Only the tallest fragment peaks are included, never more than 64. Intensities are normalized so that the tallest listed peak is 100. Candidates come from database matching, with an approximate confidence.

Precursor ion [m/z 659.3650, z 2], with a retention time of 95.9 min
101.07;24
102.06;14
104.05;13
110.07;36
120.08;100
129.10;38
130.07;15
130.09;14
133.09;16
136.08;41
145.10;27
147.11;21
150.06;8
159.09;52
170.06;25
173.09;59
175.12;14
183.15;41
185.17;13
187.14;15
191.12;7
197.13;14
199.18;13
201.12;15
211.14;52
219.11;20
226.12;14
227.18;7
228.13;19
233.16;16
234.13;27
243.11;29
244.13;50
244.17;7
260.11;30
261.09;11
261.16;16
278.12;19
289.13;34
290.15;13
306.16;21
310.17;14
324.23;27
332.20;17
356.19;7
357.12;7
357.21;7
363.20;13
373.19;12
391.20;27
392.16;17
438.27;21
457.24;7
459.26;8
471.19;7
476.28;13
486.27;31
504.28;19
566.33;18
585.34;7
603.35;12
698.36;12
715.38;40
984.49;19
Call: TAAFLVPILNQM (99%)
PTMs: none | Monoisotopic mass: 1316.7162 Da | Mass error: -0.6 ppm | Bonds covered: 8 of 11 | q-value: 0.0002 | Observed mass: 1316.715 Da | Termini: one end was not made by the enzyme
Peak identities:
101.07,imm Q
104.05,imm M
120.08,imm F
145.10,a2
150.06,y1
173.09,b2
226.12,b3-H2O
244.13,b3
260.11,y2-H2O
261.09,y2-NH3
278.12,y2
290.15,int. AAF
324.23,int. PIL
332.20,int. AFL
356.19,int. LNQ
363.20,a4
373.19,b4-H2O
391.20,b4
392.16,y3
438.27,int. PILN
476.28,a5
486.27,b5-H2O
504.28,b5
566.33,int. PILNQ
585.34,b6-H2O
603.35,b6
698.36,y6-NH3
715.38,y6

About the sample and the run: The analysed material came from Drosophila melanogaster. Proteins were digested with trypsin. Acquisition: HCD on Q Exactive.